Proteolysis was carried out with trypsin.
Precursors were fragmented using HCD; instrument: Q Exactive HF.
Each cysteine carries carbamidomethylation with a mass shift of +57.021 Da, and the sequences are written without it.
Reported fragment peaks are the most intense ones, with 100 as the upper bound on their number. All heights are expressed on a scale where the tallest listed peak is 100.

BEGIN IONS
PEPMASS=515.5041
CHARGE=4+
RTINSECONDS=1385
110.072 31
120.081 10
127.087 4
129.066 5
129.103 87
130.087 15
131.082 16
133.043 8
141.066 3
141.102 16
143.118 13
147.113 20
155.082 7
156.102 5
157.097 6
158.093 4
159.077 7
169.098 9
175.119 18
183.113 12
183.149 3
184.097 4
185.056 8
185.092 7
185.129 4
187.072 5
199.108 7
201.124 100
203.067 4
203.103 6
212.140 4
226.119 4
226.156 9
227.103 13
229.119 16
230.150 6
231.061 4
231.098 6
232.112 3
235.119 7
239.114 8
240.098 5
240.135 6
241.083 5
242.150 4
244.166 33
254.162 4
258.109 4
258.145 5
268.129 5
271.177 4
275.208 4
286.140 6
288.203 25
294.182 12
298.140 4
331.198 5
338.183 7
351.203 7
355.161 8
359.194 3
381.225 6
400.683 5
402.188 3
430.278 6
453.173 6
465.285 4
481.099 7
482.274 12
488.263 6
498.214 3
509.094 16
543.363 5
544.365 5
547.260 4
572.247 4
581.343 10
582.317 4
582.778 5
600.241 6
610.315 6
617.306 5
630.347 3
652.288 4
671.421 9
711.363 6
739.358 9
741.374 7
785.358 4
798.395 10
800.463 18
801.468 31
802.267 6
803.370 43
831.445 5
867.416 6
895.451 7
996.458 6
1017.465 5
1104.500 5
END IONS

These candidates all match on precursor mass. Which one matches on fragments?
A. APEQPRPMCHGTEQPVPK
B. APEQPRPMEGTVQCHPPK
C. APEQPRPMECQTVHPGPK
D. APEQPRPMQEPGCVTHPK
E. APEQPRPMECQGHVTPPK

Answer: D, APEQPRPMQEPGCVTHPK. Count the b and y ions that match: 5 for A, 5 for B, 4 for C, 11 for D and 4 for E.

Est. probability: 0.99
Explained peaks: 147.113 y(1), 244.166 y(2), 381.225 y(3), 482.274 y(4), 581.343 y(5), 741.374 y(6), 798.395 y(7), 895.451 y(8), 169.098 b(2), 298.140 b(3), 582.778 b(10)(2+), 129.103 y(1)-H2O, 130.087 y(1)-NH3, 226.156 y(2)-H2O, 141.102 a(2), 110.072 H immonium, 133.043 C(cam) immonium